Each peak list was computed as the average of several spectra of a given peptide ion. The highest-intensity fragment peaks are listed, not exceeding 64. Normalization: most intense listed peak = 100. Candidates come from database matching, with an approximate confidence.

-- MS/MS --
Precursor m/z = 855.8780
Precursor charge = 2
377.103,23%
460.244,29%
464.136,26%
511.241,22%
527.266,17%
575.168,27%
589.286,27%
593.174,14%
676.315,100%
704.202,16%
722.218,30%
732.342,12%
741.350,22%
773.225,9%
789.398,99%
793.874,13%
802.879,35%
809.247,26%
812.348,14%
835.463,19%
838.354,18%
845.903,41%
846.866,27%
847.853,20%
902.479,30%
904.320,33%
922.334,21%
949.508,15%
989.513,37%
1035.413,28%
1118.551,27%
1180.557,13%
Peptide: SC[Carbamidomethyl]ESEESILSEAQNK
Assignment confidence: high, 99%
Alternative assignments: -
Modifications: carbamidomethylation on C2 | Matched intensity: 73%
Fragment assignments: y6 676.315, y7 789.398, y9 989.513, b8-H2O 904.320, y8 902.479, b6 722.218, y4 460.244, b9 1035.413, y10 1118.551, y5 589.286, precursor-H2O²⁺ 846.866, b5-H2O 575.168, b7 809.247, b4 464.136, b3 377.103, b8 922.334, b6-H2O 704.202, y14²⁺ 812.348, b5 593.174, y13²⁺ 732.342

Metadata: The sample analysed here came from Zea mays. Fragmented by CID.